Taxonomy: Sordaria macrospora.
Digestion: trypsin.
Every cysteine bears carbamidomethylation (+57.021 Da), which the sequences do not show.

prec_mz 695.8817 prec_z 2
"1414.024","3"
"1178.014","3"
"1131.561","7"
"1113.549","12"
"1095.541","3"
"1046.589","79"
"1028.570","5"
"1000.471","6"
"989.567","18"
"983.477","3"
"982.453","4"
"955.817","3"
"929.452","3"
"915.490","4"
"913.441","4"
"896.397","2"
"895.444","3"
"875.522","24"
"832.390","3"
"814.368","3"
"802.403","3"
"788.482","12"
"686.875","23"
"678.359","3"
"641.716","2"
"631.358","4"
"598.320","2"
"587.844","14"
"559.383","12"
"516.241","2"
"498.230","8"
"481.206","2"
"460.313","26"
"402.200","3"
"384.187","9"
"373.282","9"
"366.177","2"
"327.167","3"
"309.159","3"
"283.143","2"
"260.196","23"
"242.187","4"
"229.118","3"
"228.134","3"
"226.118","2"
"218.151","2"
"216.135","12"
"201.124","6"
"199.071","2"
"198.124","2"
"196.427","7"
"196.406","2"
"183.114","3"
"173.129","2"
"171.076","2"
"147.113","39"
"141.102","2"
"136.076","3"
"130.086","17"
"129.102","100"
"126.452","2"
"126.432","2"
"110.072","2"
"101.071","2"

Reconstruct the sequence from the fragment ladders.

A precursor at m/z 695.8817 with charge 2+ means a neutral mass of 1389.749 Da.

y ladder as read from the C-terminus, with water plus a proton (19.018) as the base:
y1 147.113: +128.095 = K
y2 260.196: +113.083 = L/I
y3 373.282: +113.086 = L/I
y4 460.313: +87.031 = S
y5 559.383: +99.070 = V
y7 788.482: +229.099 = a gap consistent with Q + T
y8 875.522: +87.040 = S
y9 989.567: +114.045 = N
y10 1046.589: +57.022 = G
Intact peptide (MH+) less the final y ion: 344.17 = an unassigned stretch

b series, reading in from the N-terminus, initial value a proton (1.007):
b(n) 402.200: +401.193 = an unassigned stretch
b(n) 516.241: +114.041 = N
b(n) 832.390: +316.149 = a gap consistent with C(+57.02) + R
b(n) 1131.561: +299.171 = a gap consistent with L/I + W
What remains between the final b ion and the whole peptide (MH+, less water)? 241.18 = a gap consistent with K + L/I

These steps get as far as (344.17 Da)GNS(229.099 Da)VSLLK, leaving the gaps open. L = Leu or Ile.

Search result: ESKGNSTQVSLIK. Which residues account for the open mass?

- ESK: calculated 344.170, observed 344.17
- TQ: calculated 229.106, observed 229.099
Total: 1389.746 Da calculated, 1389.749 Da from the precursor.

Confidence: 0.99
What each peak is: imm. Q 101.071, y1-H2O 129.102, y1-NH3 130.086, y1 147.113, SL-CO internal 173.129, SL-H2O internal 183.114, SK-H2O internal 198.124, b2-H2O 199.071, SL internal 201.124, SK internal 216.135, QV internal 228.134, y2-H2O 242.187, y2 260.196, b3-H2O 327.167, y3 373.282, b4-H2O 384.187, b4 402.200, y4 460.313, b5-H2O 498.230, b5 516.241, y5 559.383, y11^2 587.844, y12^2 631.358, p-H2O^2 686.875, y7 788.482, b8-H2O 814.368, b8 832.390, y8 875.522, b9-H2O 913.441, y9 989.567, b10-H2O 1000.471, y10-H2O 1028.570, y10 1046.589, b11-H2O 1113.549, b11 1131.561